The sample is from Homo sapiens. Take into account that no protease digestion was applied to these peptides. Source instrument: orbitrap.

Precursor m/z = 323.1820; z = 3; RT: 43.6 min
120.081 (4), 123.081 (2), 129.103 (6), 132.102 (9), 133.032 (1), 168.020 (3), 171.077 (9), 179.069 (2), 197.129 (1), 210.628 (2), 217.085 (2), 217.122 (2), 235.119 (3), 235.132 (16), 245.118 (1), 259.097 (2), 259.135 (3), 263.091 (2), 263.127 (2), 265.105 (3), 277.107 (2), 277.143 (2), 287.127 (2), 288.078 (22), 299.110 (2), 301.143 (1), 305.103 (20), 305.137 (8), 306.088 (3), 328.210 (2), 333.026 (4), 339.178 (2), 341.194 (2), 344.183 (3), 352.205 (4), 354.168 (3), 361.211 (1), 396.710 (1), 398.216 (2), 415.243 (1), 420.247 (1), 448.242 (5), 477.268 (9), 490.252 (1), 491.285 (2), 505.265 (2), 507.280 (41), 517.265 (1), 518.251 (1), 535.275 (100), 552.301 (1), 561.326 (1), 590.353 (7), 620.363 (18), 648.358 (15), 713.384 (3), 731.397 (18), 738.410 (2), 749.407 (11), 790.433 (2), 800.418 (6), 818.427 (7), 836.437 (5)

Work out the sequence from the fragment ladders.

The neutral mass calculated from the precursor m/z 323.1820 and charge 3+ is 966.524 Da.

b series | from N-terminus | start H+ (1.007):
b? 341.194: +340.187 = unidentified residues
b? 398.216: +57.022 = G
b? 535.275: +137.059 = H
b? 648.358: +113.083 = L/I
b? 749.407: +101.049 = T
b? 836.437: +87.030 = S
What is left from the last b ion to MH+ less water: 113.08 = L/I

Result: (340.187 Da)GHLTSL, incomplete where a mass is shown. L stands for leucine or isoleucine, which have the same mass.

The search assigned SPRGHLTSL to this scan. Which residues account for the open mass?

SPR accounts for the 340.187 gap (calc. 340.186).
Calculated mass 966.525 Da; observed 966.524 Da.

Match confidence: 99%
Fragment assignments:
| m/z | ion |
|---|---|
| 132.102 | y1 |
| 341.194 | b3 |
| 398.216 | b4 |
| 535.275 | b5 |
| 648.358 | b6 |
| 749.407 | b7 |
| 836.437 | b8 |
| 517.265 | b5-H2O |
| 518.251 | b5-NH3 |
| 259.135 | b5-H2O 2+ |
| 731.397 | b7-H2O |
| 818.427 | b8-H2O |
| 507.280 | a5 |
| 620.363 | a6 |
| 448.242 | PRGH internal |
| 561.326 | PRGHL internal |